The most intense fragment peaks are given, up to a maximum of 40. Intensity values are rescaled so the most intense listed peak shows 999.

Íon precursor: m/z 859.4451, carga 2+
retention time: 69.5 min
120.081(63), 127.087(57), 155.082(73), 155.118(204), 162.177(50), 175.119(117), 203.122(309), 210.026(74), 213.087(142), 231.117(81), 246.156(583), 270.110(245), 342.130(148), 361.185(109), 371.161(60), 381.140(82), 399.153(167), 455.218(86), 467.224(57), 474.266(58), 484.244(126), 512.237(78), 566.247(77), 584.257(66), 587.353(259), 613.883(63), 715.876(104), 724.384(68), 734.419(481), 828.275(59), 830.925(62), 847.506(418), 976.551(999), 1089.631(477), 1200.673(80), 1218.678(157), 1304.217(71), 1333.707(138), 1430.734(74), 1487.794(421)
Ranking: {"VMGPDEIELFLIDAR": "very high"}
Mods: none
Theoretical neutral mass: 1716.8757 Da
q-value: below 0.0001
Neutral mass: 1716.876 Da
Residues whose order the peaks leave open: V1-M2
Annotation:
175.119: y1
246.156: y2
361.185: y3
474.266: y4
587.353: y5
734.419: y6
847.506: y7
976.551: y8
1089.631: y9
1218.678: y10
1333.707: y11
1430.734: y12
715.876: y12^2
1487.794: y13
231.117: b2
1200.673: y10-H2O
203.122: a2
127.087: int(GP-CO)
155.082: int(GP)
213.087: int(PD)
270.110: int(GPD)
342.130: int(PDE)
399.153: int(GPDE)
455.218: int(PDEI)
584.257: int(PDEIE)
120.081: Imm-F

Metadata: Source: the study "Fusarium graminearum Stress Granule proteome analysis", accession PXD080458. The sample was prepared from Fusarium graminearum. Recorded for this sample: extract: stress granule-enriched fraction. Digestion of the proteins employed trypsin. The peptides were measured on Q Exactive.